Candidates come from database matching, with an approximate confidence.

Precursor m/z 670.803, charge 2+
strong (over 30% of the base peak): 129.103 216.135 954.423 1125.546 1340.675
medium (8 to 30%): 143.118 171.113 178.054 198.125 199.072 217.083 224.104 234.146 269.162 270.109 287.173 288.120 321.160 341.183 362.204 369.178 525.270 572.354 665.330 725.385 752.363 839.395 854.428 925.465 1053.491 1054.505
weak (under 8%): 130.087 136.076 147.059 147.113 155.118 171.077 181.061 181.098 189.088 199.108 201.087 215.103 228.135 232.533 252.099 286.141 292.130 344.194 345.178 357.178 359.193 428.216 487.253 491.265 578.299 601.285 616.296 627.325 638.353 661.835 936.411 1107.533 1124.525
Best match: ESAVDSSSSGLC[Propionamide]K
ID confidence: highly likely, 90%
Not ruled out: none
Modified residues: propionamide on C12
Formula: C52H89N15O24S
Calculated monoisotopic mass: 1339.5926 Da
Intensity explained: 50%
Bond coverage: 10 of 12
Order taken from the database: E1-S2, G10-L11
Interpreted peaks: y1 at 147.113; y2 at 321.160; y4 at 491.265; y5 at 578.299; y6 at 665.330; y7 at 752.363; y8 at 839.395; y9 at 954.423; y10 at 1053.491; y11 at 1124.525; b2 at 217.083; b3 at 288.120; y1-H2O at 129.103; y1-NH3 at 130.087; y9-H2O at 936.411; b2-H2O at 199.072; b3-H2O at 270.109; b4-H2O at 369.178; a2 at 189.088; int. AVD at 286.141; int. SSGL at 345.178

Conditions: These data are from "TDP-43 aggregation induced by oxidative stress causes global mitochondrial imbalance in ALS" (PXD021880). Sampled organism(s): Mus musculus. Enzymatic digestion was performed using trypsin. Instrument = Q Exactive HF. Where isotope peaks gave a fragment's charge, it was converted to its singly charged m/z.